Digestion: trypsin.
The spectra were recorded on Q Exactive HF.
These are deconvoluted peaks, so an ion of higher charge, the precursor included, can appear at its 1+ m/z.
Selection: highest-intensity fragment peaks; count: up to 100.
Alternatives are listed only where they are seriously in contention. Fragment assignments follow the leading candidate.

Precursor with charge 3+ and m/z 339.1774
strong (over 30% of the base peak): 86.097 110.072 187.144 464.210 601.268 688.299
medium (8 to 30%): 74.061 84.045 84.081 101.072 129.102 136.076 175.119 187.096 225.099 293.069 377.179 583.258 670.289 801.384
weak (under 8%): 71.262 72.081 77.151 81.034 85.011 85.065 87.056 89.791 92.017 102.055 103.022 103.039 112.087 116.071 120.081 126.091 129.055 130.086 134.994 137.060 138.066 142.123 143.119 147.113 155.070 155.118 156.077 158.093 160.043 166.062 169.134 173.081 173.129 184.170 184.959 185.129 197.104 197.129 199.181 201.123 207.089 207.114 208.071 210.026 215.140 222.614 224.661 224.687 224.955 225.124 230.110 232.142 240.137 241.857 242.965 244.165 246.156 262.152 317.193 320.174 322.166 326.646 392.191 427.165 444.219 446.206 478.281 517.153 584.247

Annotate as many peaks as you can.
74.061 a1
86.097 imm(L/I)
110.072 imm(H)
112.087 imm(R-NH3)
158.093 y1-NH3
173.129 int(LS-CO)
175.119 y1
187.144 a2
197.104 int(SH-CO)
197.129 b2-H2O
201.123 int(LS)
207.089 int(SH-H2O)
215.140 b2
225.099 int(SH)
320.174 b6++
377.179 y3
392.191 y7-H2O++
446.206 y4-H2O
464.210 y4
583.258 y5-H2O
584.247 y5-NH3
601.268 y5
670.289 y6-H2O
688.299 y6
801.384 y7

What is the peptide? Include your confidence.
TILSHSSDR (0.99)

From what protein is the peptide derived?
Prephenate dehydrogenase [NADP(+)] (TYR1, P20049, Saccharomyces cerevisiae), residues 436 to 444.

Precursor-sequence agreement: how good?
With a calculated m/z of 339.1771, the error comes to +0.9 ppm.

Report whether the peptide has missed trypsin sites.
No missed sites.

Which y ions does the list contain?
y1, y3, y4, y5, y6 and y7.